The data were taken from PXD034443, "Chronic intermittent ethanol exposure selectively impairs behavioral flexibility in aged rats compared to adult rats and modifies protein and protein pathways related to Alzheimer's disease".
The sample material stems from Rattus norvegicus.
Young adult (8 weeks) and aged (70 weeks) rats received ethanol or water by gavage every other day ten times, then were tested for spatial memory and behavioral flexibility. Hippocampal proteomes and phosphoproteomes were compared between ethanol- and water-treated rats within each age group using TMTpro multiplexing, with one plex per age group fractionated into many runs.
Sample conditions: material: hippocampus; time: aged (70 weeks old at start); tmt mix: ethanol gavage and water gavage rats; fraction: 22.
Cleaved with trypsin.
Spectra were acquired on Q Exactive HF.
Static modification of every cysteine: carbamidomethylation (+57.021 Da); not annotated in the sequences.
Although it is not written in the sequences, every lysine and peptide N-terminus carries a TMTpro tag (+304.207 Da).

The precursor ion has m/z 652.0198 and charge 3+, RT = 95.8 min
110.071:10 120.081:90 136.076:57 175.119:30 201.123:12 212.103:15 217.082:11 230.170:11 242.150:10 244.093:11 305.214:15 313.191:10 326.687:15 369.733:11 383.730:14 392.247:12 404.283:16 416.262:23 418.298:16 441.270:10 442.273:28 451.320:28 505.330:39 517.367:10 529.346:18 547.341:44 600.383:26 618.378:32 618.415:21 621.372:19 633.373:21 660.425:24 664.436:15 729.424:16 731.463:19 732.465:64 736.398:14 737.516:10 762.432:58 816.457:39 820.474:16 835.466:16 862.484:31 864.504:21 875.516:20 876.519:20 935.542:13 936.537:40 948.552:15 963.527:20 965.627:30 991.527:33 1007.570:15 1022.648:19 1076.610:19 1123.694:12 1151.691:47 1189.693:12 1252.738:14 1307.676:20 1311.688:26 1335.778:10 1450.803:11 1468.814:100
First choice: LEISDEFSEAIGALR
Match probability: 99%
Runners-up: none found
Mods: only the fixed ones | Calculated monoisotopic mass: 1953.0380 Da | Share of listed intensity explained: 29% | Cleavages seen: 11 of 14 | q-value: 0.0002 | From protein: EH domain-containing protein 2 (Ehd2, Q4V8H8) | Location: 194-208 | Species: Rattus norvegicus | Residues whose order the peaks leave open: S4-D5, G12-L14
Peaks accounted for: imm F (120.081) | y1 (175.119) | int. AIG (242.150) | tag ion (305.214) | y4 (416.262) | b1 (418.298) | y5 (529.346) | b2 (547.341) | y6 (600.383) | b3 (660.425) | y7 (729.424) | y8 (816.457) | b5 (862.484) | y9 (963.527) | b6 (991.527)
Probably co-isolated: HPNILQLVDVFVTR, 3+, precursor 652.38. Ions: y5 (621.372) | y6 (736.398) | y7 (835.466) | y8 (948.552) | y9 (1076.610) | y10 (1189.693)